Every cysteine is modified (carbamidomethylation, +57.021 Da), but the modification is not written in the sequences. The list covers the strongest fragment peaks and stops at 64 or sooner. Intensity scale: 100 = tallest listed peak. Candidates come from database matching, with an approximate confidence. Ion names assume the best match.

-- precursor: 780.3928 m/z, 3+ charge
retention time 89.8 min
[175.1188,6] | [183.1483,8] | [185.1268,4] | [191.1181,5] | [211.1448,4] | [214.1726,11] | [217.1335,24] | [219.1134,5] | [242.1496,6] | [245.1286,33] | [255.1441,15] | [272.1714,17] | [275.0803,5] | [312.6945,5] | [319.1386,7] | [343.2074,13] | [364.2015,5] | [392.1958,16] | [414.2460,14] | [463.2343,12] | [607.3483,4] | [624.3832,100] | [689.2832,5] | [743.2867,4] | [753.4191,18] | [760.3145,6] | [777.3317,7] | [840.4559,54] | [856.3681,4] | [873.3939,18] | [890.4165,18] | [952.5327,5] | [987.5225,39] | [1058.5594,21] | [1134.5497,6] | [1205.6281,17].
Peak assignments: 624.38 (y6); 840.46 (y8); 987.52 (y9); 245.13 (int. PF); 217.13 (int. PF-CO); 1058.56 (y10); 873.39 (b8-NH3); 890.42 (b8); 753.42 (y7); 1205.63 (y11); 272.17 (y2); 392.20 (int. PFF); 255.14 (y2-NH3); 414.25 (y4); 343.21 (y3); 463.23 (int. PFFA); 183.15 (int. LP-CO); 319.14 (b3); 777.33 (b7); 175.12 (y1); 312.69 (y6^2); 275.08 (int. CN); 219.11 (int. FA); 191.12 (int. FA-CO); 185.13 (int. LA); 607.35 (y6-NH3); 211.14 (int. LP)
Putative peptide: NGFCNLALPFFAFSEPIAAPR [0.99]
PTMs: only the fixed ones
Molecular formula: C110H159N27O28S
Calculated monoisotopic mass: 2338.1569 Da
Matched intensity: 90%
Bond coverage: 13 of 20
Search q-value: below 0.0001
Protein's organism: Dreissena polymorpha
Observed mass: 2338.157 Da

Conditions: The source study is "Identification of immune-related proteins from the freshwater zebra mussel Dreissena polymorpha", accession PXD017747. The material is from Dreissena polymorpha. The peptides come from proteins digested with trypsin. Data were collected on Q Exactive HF.